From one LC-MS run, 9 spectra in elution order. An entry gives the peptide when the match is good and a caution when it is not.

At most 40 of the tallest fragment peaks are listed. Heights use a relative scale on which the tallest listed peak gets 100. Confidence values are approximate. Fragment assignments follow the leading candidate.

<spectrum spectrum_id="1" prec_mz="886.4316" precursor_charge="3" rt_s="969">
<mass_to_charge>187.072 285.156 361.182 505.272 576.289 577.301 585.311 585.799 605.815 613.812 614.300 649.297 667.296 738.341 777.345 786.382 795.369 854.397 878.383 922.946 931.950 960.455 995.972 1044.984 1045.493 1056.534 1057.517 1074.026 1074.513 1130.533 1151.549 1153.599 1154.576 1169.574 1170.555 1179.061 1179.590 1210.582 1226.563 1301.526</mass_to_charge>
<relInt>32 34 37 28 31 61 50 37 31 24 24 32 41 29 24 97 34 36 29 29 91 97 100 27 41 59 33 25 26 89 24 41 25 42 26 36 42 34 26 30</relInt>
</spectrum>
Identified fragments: 361.182 -> y3 +GER, 1056.534 -> y10, 1153.599 -> y11 +P, 577.301 -> y11(2+), 605.815 -> y12(2+) +G, 931.950 -> y20(2+), 960.455 -> y21(2+) +G, 995.972 -> y22(2+) +A, 1074.026 -> y24(2+) +GV, 1130.533 -> y25(2+) +P(ox), 1179.061 -> y26(2+) +P, 187.072 -> b2 +GE, 667.296 -> b8, 738.341 -> b9 +A, 795.369 -> b10 +G, 922.946 -> y20-18(2+), 1170.555 -> y26-17(2+), 649.297 -> b8-18, 777.345 -> b10-18, 285.156 -> int. QGV
Candidate: GEGGPP(ox)GVAGP(ox)P(ox)GGSGPAGPP(ox)GP(ox)QGVKGER
Confidence: very weak, 15%
Next best: GEGGPP(ox)GVAGPP(ox)GGSGP(ox)AGPP(ox)GP(ox)QGVKGER - very weak, 15%
The peaks do not settle the modification site.
Precursor neutral mass: 2656.273 Da

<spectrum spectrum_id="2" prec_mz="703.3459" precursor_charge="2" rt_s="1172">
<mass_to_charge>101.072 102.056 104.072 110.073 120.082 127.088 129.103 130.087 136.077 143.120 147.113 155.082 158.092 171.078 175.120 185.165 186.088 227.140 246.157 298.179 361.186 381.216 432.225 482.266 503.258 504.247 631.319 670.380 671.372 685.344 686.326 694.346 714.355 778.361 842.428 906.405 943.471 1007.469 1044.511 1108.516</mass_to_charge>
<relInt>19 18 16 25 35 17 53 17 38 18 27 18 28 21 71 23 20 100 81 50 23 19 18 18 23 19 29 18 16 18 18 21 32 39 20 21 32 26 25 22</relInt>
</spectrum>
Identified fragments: 175.120 -> y1 +R, 246.157 -> y2 +A, 361.186 -> y3 +D, 432.225 -> y4 +A, 503.258 -> y5 +A, 631.319 -> y6 +Q, 778.361 -> y7 +M(ox), 906.405 -> y8 +Q, 1007.469 -> y9 +T, 1108.516 -> y10 +T, 227.140 -> b2 +(fo)-VV, 298.179 -> b3 +A, 158.092 -> y1-17, 714.355 -> y7-64, 943.471 -> y9-64, 1044.511 -> y10-64, 381.216 -> b4-18, 482.266 -> b5-18, 694.346 -> prec-18(2+), 101.072 -> Q immonium
Candidate: (fo)-VVATTQM(ox)QAADAR
Confidence: strong, 90%
Next best: nothing close
Elemental formula: C56H96N18O22S; Intensity explained: 61%; Backbone bonds with an ion: 11 of 12; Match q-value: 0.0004; Organism: Homo sapiens; Precursor neutral mass: 1404.677 Da

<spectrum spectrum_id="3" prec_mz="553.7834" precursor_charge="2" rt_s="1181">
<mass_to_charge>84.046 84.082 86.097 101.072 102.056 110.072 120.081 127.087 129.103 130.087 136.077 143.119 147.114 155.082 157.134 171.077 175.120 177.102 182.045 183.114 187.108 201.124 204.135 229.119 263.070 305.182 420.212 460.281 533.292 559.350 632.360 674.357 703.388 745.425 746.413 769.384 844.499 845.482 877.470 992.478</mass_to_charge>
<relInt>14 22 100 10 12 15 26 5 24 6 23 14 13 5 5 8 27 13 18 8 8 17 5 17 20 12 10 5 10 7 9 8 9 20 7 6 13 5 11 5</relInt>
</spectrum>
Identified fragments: 175.120 -> y1 +R, 460.281 -> y4 +AIT, 559.350 -> y5 +V, 745.425 -> y7 +GQ(deam), 844.499 -> y8 +V, 263.070 -> b2 +DM(ox), 86.097 -> L/I immonium
Candidate: DM(ox)VGQ(deam)VAITR
Confidence: strong, 95%
Next best: nothing close
Elemental formula: C45H79N13O17S; Intensity explained: 33%; Backbone bonds with an ion: 5 of 9; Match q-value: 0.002; Organism: Homo sapiens; Precursor neutral mass: 1105.552 Da

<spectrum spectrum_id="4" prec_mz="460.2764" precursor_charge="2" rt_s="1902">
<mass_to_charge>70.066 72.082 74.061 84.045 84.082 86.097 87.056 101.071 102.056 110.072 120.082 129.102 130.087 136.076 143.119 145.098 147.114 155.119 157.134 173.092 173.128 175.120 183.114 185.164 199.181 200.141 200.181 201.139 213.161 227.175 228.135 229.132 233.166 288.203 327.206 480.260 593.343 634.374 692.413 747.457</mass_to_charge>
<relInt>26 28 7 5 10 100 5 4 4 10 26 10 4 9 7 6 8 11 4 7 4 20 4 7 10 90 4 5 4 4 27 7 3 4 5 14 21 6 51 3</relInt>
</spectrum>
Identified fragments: 175.120 -> y1 +R, 480.260 -> y4 +SFA, 593.343 -> y5 +I, 692.413 -> y6 +V, 228.135 -> b2 +(cam)-GI, 327.206 -> b3 +V, 229.132 -> y2-17, 87.056 -> a1, 200.141 -> a2, 185.164 -> int. IV-28, 213.161 -> int. IV, 72.082 -> V immonium, 86.097 -> L/I immonium, 120.082 -> F immonium
Candidate: (cam)-GIVISFAR
Confidence: weak, 60%
Next best: nothing close
Precursor neutral mass: 918.538 Da

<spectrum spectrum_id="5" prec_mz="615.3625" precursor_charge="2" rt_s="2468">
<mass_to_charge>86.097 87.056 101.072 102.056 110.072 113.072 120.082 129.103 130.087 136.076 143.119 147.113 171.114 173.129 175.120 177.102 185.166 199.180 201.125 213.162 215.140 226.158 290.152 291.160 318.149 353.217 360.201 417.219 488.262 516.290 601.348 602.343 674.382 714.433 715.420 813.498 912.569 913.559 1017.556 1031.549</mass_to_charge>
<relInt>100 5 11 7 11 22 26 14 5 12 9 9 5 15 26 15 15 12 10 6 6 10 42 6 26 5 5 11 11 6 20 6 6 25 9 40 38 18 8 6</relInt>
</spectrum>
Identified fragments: 175.120 -> y1 +R, 360.201 -> y3 +AN, 488.262 -> y4 +Q, 601.348 -> y5 +L, 714.433 -> y6 +L, 813.498 -> y7 +V, 912.569 -> y8 +V, 318.149 -> b2 +(cam)-M(ox)L, 417.219 -> b3 +V, 516.290 -> b4 +V, 290.152 -> a2, 185.166 -> int. LV-28, 213.162 -> int. LV, 86.097 -> L/I immonium, 87.056 -> N immonium, 101.072 -> Q immonium
Candidate: (cam)-M(ox)LVVLLQANR
Confidence: moderate, 65%
Next best: nothing close
Precursor neutral mass: 1228.710 Da

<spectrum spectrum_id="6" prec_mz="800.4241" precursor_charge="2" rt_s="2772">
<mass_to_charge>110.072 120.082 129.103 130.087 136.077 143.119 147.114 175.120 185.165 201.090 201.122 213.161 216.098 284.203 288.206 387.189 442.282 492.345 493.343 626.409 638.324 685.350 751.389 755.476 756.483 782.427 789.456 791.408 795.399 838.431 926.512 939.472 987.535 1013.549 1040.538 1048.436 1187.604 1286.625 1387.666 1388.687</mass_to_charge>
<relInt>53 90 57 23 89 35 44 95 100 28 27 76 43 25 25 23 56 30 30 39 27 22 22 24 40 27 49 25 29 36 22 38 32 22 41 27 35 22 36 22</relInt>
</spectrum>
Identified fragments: 147.114 -> y1 +K, 638.324 -> y5, 751.389 -> y6 +L, 838.431 -> y7 +S, 939.472 -> y8 +T, 1040.538 -> y9 +T, 1187.604 -> y10 +F, 1387.666 -> y12 +AE, 213.161 -> b2 +LV, 129.103 -> y1-18, 130.087 -> y1-17, 185.165 -> a2, 791.408 -> prec-18(2+), 120.082 -> F immonium
Candidate: LVAEFTTSLTNFQ(deam)K
Confidence: moderate, 70%
Next best: LVAEFTTSLTN(deam)FQK - very weak, 25%
The peaks do not settle the modification site.
Organism: Homo sapiens; Precursor neutral mass: 1598.834 Da

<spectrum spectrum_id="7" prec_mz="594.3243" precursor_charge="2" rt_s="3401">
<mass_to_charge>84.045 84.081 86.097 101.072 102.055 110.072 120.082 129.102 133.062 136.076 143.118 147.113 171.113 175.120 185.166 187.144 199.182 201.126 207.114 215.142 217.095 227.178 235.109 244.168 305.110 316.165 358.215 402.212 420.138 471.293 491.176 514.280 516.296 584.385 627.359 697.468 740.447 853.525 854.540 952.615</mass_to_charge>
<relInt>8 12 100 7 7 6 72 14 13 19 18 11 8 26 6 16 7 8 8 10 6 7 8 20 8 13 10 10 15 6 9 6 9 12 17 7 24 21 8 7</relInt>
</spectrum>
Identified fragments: 147.113 -> y1 +K, 244.168 -> y2 +P, 358.215 -> y3 +N, 471.293 -> y4 +I, 584.385 -> y5 +L, 697.468 -> y6 +I, 305.110 -> b2 +(fo)-EF, 420.138 -> b3 +D, 491.176 -> b4 +A, 129.102 -> y1-18, 199.182 -> int. IL-28, 227.178 -> int. IL, 84.045 -> E-18 immonium, 84.081 -> K-17 immonium, 86.097 -> L/I immonium, 102.055 -> E immonium, 120.082 -> F immonium
Candidate: (fo)-EFDAILINPK
Confidence: strong, 90%
Next best: nothing close
Elemental formula: C55H86N12O17; Intensity explained: 54%; Backbone bonds with an ion: 8 of 9; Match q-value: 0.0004; Organism: Homo sapiens; Precursor neutral mass: 1186.634 Da

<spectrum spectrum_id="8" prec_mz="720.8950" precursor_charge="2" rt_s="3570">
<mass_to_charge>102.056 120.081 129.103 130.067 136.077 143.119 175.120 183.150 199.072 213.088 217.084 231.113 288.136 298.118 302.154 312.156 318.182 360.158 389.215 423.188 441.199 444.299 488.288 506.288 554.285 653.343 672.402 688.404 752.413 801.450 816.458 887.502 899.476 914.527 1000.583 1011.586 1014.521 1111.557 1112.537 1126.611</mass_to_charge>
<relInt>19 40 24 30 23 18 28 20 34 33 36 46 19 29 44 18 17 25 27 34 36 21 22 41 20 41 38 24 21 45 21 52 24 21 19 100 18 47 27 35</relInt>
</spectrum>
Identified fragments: 318.182 -> y3 +NGK, 389.215 -> y4 +A, 488.288 -> y5 +V, 688.404 -> y7 +SI, 816.458 -> y8 +Q, 887.502 -> y9 +A, 1000.583 -> y10 +I, 441.199 -> b4, 554.285 -> b5 +I, 129.103 -> y1-18, 312.156 -> b3-18, 423.188 -> b4-18, 102.056 -> a1
Candidate: ELSE(-h2o)IAQSIVANGK
Confidence: weak, 45%
Next best: E(-h2o)LSEIAQSIVANGK - very weak, 25%; ELS(-h2o)EIAQSIVANGK - very weak, 20%
The peaks do not settle the modification site.
Organism: Homo sapiens; Precursor neutral mass: 1439.775 Da

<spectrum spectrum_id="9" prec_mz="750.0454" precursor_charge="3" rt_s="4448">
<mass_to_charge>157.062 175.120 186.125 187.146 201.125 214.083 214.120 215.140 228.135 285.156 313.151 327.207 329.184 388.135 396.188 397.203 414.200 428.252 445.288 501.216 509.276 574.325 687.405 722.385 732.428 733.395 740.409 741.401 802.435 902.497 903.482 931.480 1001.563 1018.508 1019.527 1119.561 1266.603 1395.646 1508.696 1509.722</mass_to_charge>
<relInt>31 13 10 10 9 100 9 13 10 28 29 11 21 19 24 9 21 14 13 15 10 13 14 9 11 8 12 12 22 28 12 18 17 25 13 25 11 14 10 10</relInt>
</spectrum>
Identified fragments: 445.288 -> y4, 574.325 -> y5 +E, 687.405 -> y6 +L, 802.435 -> y7 +D, 931.480 -> y8 +E, 1018.508 -> y9 +S, 1119.561 -> y10 +T, 1266.603 -> y11 +M(ox), 1395.646 -> y12 +E, 157.062 -> b2 +(fo)-GA, 214.083 -> b3 +G, 313.151 -> b4 +V, 414.200 -> b5 +T, 740.409 -> b8 +LNV, 428.252 -> y4-17, 396.188 -> b5-18, 509.276 -> b6-18, 722.385 -> b8-18, 285.156 -> a4, 186.125 -> int. NV-28, 187.146 -> int. TL-28, 201.125 -> int. VT, 214.120 -> int. NV, 215.140 -> int. TL, 228.135 -> int. LN, 327.207 -> int. LNV, 329.184 -> int. TLN
Candidate: (fo)-GAGVTLNVLEM(ox)TSEDLENALK
Confidence: strong, 90%
Next best: nothing close
Elemental formula: C94H158N24O37S; Intensity explained: 75%; Backbone bonds with an ion: 14 of 20; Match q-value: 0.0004; Precursor neutral mass: 2247.114 Da

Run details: Origin (species): Homo sapiens. Protease used: trypsin. Measured on Q Exactive HF (HCD).